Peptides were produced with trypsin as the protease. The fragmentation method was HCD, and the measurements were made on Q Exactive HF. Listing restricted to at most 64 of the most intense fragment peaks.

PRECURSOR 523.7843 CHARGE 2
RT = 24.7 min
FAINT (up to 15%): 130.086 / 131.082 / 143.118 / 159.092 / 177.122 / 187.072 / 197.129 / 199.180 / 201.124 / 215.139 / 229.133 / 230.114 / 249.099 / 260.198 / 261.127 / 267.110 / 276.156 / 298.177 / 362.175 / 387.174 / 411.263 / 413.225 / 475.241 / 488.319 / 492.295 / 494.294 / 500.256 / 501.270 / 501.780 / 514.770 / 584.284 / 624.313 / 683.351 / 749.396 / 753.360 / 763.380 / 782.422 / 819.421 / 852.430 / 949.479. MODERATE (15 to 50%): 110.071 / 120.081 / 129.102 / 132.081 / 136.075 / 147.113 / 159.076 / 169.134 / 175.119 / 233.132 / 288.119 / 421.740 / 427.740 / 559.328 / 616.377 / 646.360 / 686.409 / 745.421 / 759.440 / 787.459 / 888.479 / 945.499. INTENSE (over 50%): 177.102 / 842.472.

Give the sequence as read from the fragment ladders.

The neutral mass of the precursor (m/z 523.7843, 2+) is 1045.554 Da.

y ladder, read from the C-terminal end, beginning with water plus a proton (19.018):
y1 147.113: +128.095 = K
y2 260.198: +113.085 = L/I
y ion 559.328: +299.130 = a stretch that the mass alone does not identify
y ion 646.360: +87.032 = S
y ion 759.440: +113.080 = L/I
y ion 888.479: +129.039 = E
y ion 945.499: +57.020 = G
Step from the last y ion to MH+: 101.06 = T

Starting from a proton (1.007), the b series reads from the N-terminus:
b2 159.076: +158.069 = a gap that could be A + S, or G + T
b3 288.119: +129.043 = E

These steps get as far as TGELS[gap 299.130]LK, leaving the gaps open. Leu and Ile weigh the same, so both are written L.

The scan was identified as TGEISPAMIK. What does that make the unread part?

Gap 299.130 -> PAM (299.130)
Total: 1045.548 Da calculated, 1045.554 Da from the precursor.

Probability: 99%
Assigned peaks: {"147.11": "y1", "260.20": "y2", "559.33": "y5", "646.36": "y6", "759.44": "y7", "888.48": "y8", "945.50": "y9", "159.08": "b2", "288.12": "b3", "129.10": "y1-H2O", "130.09": "y1-NH3", "131.08": "a2", "514.77": "parent-H2O²⁺", "298.18": "int(ISP)", "413.23": "int(PAMI)"}